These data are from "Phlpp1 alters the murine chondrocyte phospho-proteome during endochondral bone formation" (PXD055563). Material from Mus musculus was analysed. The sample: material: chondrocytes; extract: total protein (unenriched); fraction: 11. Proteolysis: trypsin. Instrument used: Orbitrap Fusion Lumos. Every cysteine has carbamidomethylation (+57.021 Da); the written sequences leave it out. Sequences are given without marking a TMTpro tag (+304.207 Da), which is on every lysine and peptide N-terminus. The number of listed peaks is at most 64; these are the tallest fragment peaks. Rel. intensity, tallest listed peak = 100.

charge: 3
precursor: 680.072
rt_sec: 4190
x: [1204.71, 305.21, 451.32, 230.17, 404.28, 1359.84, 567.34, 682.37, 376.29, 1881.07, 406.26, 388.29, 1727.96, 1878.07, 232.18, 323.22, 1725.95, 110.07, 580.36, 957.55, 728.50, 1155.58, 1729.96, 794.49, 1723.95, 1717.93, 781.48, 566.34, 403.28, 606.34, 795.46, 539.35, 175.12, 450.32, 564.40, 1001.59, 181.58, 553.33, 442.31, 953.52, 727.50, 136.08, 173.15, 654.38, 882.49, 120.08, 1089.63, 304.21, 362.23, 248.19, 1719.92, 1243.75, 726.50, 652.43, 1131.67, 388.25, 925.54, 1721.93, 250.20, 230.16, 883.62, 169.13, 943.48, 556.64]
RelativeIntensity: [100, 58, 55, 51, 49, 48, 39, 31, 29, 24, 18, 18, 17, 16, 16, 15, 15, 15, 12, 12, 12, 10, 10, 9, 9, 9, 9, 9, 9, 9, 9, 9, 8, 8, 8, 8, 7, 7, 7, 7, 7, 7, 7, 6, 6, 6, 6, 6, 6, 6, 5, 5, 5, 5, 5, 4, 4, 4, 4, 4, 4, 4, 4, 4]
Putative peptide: TFEISASDKK
Confidence: 99%
Formula: C73[13C]21H155N15[15N]6O27
Bond coverage: 8 of 9
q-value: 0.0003
Protein's organism: Mus musculus
Measured neutral mass: 2037.194 Da
Residues whose order the peaks leave open: S7-D8
Matched peaks: 120.08: Imm-F, 305.21: intact tag, 406.26: b1, 442.31: y2++, 451.32: y1, 553.33: b2, 654.38: a3, 682.37: b3, 795.46: b4, 882.49: b5, 883.62: y2, 953.52: b6, 1155.58: b8, 1243.75: y6